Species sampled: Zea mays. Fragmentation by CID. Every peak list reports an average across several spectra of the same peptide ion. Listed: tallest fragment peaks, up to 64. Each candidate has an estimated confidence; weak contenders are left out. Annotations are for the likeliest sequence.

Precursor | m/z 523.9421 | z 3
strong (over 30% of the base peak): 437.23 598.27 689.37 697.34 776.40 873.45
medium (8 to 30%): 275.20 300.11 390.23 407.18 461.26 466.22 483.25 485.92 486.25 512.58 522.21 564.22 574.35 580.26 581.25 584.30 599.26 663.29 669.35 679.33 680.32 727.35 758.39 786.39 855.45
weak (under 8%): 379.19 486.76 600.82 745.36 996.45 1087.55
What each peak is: {"275.20": "y2", "390.23": "y3", "461.26": "y4", "574.35": "y5", "689.37": "y6", "776.40": "y7", "873.45": "y8", "437.23": "y8++", "486.76": "y9++", "1087.55": "y10", "600.82": "y11++", "485.92": "y14+++", "483.25": "b5", "598.27": "b6", "697.34": "b7", "996.45": "b10", "758.39": "y7-H2O", "855.45": "y8-H2O", "466.22": "b5-NH3", "580.26": "b6-H2O", "581.25": "b6-NH3", "679.33": "b7-H2O", "680.32": "b7-NH3", "669.35": "a7", "300.11": "internal-PSD", "599.26": "internal-PSDIAD", "486.25": "y14+++ iso1"}
Best match: NPTGLDVPSDIADKK [confident, 98%]
Modifications: none; Formula: C67H112N18O25; Bond coverage: 11 of 14; Order not fixed by the main ion series: P2-G4